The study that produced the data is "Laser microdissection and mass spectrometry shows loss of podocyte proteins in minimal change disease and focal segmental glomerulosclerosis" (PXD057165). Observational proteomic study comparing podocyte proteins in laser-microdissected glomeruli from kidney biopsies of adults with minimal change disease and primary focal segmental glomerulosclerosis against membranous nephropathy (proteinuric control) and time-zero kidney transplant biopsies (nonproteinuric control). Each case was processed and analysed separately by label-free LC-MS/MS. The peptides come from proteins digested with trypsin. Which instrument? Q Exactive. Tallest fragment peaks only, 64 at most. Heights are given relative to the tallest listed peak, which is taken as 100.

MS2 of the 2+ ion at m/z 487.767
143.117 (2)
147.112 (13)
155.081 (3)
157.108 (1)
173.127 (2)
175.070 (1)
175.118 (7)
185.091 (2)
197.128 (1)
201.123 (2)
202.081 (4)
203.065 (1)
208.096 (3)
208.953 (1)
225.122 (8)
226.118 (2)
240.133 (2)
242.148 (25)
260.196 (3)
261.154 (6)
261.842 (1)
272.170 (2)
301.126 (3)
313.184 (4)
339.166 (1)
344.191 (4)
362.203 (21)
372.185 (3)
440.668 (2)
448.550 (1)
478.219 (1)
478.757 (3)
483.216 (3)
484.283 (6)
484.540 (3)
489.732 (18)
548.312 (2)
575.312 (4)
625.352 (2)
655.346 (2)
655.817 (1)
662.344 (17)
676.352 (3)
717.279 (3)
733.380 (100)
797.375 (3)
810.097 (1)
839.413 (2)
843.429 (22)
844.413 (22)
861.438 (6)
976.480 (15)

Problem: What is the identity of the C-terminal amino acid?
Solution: That is lysine (K).

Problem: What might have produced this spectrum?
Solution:
1. LQASNVTNK [very high]

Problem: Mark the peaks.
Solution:
| m/z | ion |
|---|---|
| 147.112 | y1 |
| 173.127 | internal-VT-CO |
| 201.123 | internal-VT |
| 202.081 | internal-SN |
| 225.122 | b2-NH3 |
| 242.148 | b2 |
| 261.154 | y2 |
| 313.184 | b3 |
| 344.191 | y3-H2O |
| 362.203 | y3 |
| 372.185 | internal-ASNV |
| 478.757 | precursor-H2O++ |
| 575.312 | y5 |
| 662.344 | y6 |
| 733.380 | y7 |
| 843.429 | y8-H2O |
| 844.413 | y8-NH3 |
| 861.438 | y8 |

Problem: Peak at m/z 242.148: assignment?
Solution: That peak, m/z 242.148, is b2: the first 2 residues (LQ), charge 1+.